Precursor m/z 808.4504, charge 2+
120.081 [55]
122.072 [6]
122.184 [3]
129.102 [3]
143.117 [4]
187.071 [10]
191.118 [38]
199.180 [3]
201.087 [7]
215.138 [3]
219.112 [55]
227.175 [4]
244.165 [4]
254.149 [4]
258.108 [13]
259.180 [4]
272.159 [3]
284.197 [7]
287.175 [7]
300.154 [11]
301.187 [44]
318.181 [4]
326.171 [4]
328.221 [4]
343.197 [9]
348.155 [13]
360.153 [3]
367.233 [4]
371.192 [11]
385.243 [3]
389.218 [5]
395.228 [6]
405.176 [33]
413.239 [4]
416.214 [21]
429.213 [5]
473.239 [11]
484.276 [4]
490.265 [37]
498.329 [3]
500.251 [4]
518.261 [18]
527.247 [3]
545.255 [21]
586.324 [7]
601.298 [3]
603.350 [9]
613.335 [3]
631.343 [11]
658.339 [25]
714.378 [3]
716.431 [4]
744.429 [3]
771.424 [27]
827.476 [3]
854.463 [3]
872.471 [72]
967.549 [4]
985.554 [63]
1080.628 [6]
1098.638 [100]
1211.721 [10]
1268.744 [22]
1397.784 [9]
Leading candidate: FAEGILLTLIEDGPK
Reliability: secure, 99%
Also possible: n/a
Modified residues: none
Formula: C75H122N16O23
Theoretical neutral mass: 1614.8869 Da
Precursor error: -0.4 ppm
Share of listed intensity explained: 88%
Source protein: NADPH-dependent aldehyde reductase YqhD (yqhD, Q46856)
Residues whose order the peaks leave open: F1-A2, P14-K15
Fragment annotation:
ion	m/z
y2	244.165
y3	301.187
y4	416.214
y5	545.255
y6	658.339
y7	771.424
y8	872.471
y9	985.554
y10	1098.638
y11	1211.721
y12	1268.744
y13	1397.784
b2	219.112
b3	348.155
b4	405.176
b5	518.261
b6	631.343
b7	744.429
y1-H2O	129.102
y5-H2O	527.247
y8-H2O	854.463
y9-H2O	967.549
y9-H2O 2+	484.276
y10-H2O	1080.628
b5-H2O	500.251
b6-H2O	613.335
a2	191.118
a5	490.265
a6	603.350
a7	716.431
int EG	187.071
int IL-CO	199.180
int AE	201.087
int LT	215.138
int IL	227.175
int AEG	258.108
int GIL	284.197
int EGI	300.154
int LLT	328.221
int AEGI	371.192
int EGIL	413.239
immonium F	120.081

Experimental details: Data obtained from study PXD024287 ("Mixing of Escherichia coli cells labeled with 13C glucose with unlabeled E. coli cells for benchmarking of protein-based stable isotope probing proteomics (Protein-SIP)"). The sample is from Escherichia coli. Recorded for this sample: strain: K-12; material: cell pellet; medium: M9 minimal medium with glucose. Enzymatic digestion was performed using trypsin. Fragmentation was carried out by HCD, with Q Exactive Plus as the instrument.